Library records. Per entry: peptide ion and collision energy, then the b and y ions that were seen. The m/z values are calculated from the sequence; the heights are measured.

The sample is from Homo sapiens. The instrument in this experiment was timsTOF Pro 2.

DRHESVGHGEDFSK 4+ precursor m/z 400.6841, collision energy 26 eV
{191.110, 33%} <y3(2+)> | {234.145, 18%} <y2> | {269.622, 51%} <b4(2+)> | {272.135, 40%} <b2> | {313.138, 33%} <b5(2+)> |
{313.145, 56%} <y5(2+)> | {362.672, 27%} <b6(2+)> | {381.213, 44%} <y3> | {391.183, 49%} <b7(2+)> | {409.194, 100%} <b3> |
{410.185, 36%} <y7(2+)> | {438.696, 20%} <y8(2+)> | {459.712, 77%} <b8(2+)> | {488.223, 23%} <b9(2+)> | {488.230, 34%} <y9(2+)> |
{496.240, 37%} <y4> | {538.237, 58%} <b4> | {552.745, 49%} <b10(2+)> | {596.267, 19%} <y11(2+)> | {610.258, 88%} <b11(2+)> |
{625.269, 39%} <b5> | {625.283, 56%} <y5> | {682.304, 73%} <y6> | {724.337, 54%} <b6> | {781.359, 54%} <b7> |
{819.363, 20%} <y7> | {876.385, 39%} <y8> | {918.418, 18%} <b8>

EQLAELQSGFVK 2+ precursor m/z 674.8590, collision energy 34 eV
{246.181, 21%} <y2> | {258.108, 100%} <b2> | {371.193, 36%} <b3> | {393.250, 26%} <y3> | {442.230, 36%} <b4> |
{450.271, 25%} <y4> | {537.303, 57%} <y5> | {571.272, 20%} <b5> | {665.362, 51%} <y6> | {684.356, 25%} <b6> |
{778.446, 58%} <y7> | {899.447, 29%} <b8> | {907.488, 50%} <y8> | {978.525, 84%} <y9> | {1091.609, 19%} <y10>

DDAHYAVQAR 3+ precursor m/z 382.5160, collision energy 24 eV
{246.156, 31%} <y2> | {374.215, 78%} <y3> | {422.725, 53%} <y7(2+)> | {439.157, 37%} <b4> | {458.243, 28%} <y8(2+)> |
{473.283, 56%} <y4> | {515.757, 26%} <y9(2+)> | {544.320, 54%} <y5> | {602.221, 16%} <b5> | {673.258, 49%} <b6> |
{707.383, 100%} <y6> | {772.326, 20%} <b7> | {844.442, 7%} <y7>

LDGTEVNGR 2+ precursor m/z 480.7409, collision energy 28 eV
{229.118, 15%} <b2> | {232.140, 7%} <y2> | {286.140, 14%} <b3> | {346.183, 11%} <y3> | {445.252, 22%} <y4> |
{516.230, 7%} <b5> | {574.294, 54%} <y5> | {675.342, 38%} <y6> | {732.363, 100%} <y7> | {786.363, 7%} <b8> |
{847.390, 71%} <y8>

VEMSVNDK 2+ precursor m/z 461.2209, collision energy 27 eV
{229.118, 41%} <b2> | {262.140, 42%} <y2> | {360.159, 25%} <b3> | {376.183, 71%} <y3> | {447.191, 12%} <b4> |
{475.251, 37%} <y4> | {546.259, 23%} <b5> | {562.283, 76%} <y5> | {660.302, 17%} <b6> | {693.324, 100%} <y6> |
{822.366, 73%} <y7>

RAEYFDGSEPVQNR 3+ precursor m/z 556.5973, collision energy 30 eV
{289.162, 7%} <y2> | {307.174, 6%} <y5(2+)> | {334.164, 14%} <b5(2+)> | {357.188, 5%} <b3> | {417.220, 26%} <y3> |
{516.289, 24%} <y4> | {520.251, 20%} <b4> | {613.342, 100%} <y5> | {667.320, 16%} <b5> | {742.384, 10%} <y6> |
{782.347, 17%} <b6> | {829.416, 11%} <y7> | {839.368, 2%} <b7> | {886.438, 3%} <y8> | {926.400, 14%} <b8> |
{1001.465, 5%} <y9> | {1055.443, 5%} <b9>

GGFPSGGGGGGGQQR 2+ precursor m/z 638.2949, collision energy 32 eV
{446.203, 64%} <b5> | {560.246, 60%} <b7> | {602.300, 57%} <y6> | {659.322, 52%} <y7> | {674.289, 24%} <b9> |
{716.343, 67%} <y8> | {773.365, 95%} <y9> | {830.386, 100%} <y10> | {917.418, 86%} <y11> | {1014.471, 24%} <y12>

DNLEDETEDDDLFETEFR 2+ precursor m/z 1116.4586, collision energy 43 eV
{230.077, 100%} <b2> | {322.187, 20%} <y2> | {343.161, 20%} <b3> | {451.230, 21%} <y3> | {472.204, 9%} <b4> |
{552.278, 27%} <y4> | {587.231, 10%} <b5> | {681.320, 43%} <y5> | {716.273, 28%} <b6> | {817.321, 24%} <b7> |
{828.389, 36%} <y6> | {941.473, 35%} <y7>

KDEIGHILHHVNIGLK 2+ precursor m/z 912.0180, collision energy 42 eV
{317.218, 95%} <y3> | {373.172, 100%} <b3> | {544.345, 86%} <y5> | {780.473, 62%} <y7> | {793.420, 65%} <b7> |
{906.504, 57%} <b8>

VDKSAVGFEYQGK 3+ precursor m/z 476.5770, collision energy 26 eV
{402.716, 32%} <b8(2+)> | {501.267, 23%} <b5> | {548.769, 16%} <b10(2+)> | {607.314, 59%} <y11(2+)> | {664.828, 100%} <y12(2+)> |
{771.367, 26%} <y6> | {804.425, 15%} <b8>

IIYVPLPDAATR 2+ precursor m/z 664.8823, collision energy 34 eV
{227.175, 26%} <b2> | {276.167, 12%} <y2> | {347.204, 17%} <y3> | {390.239, 100%} <b3> | {418.241, 10%} <y4> |
{489.307, 7%} <b4> | {533.268, 6%} <y5> | {630.321, 51%} <y6> | {699.444, 5%} <b6> | {743.405, 10%} <y7> |
{840.457, 80%} <y8> | {939.526, 8%} <y9> | {1102.589, 8%} <y10>

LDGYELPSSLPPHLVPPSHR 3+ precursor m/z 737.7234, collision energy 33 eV
{403.238, 37%} <y7(2+)> | {449.203, 30%} <b4> | {496.263, 86%} <y4> | {520.293, 56%} <y9(2+)> | {568.820, 100%} <y10(2+)> |
{578.246, 19%} <b5> | {593.315, 50%} <y5> | {691.330, 33%} <b6> | {692.384, 31%} <y6> | {760.920, 46%} <y14(2+)> |
{805.468, 21%} <y7> | {817.462, 20%} <y15(2+)> | {881.984, 54%} <y16(2+)> | {962.447, 40%} <b9> | {992.026, 43%} <y18(2+)> |
{1049.539, 33%} <y19(2+)> | {1075.531, 31%} <b10>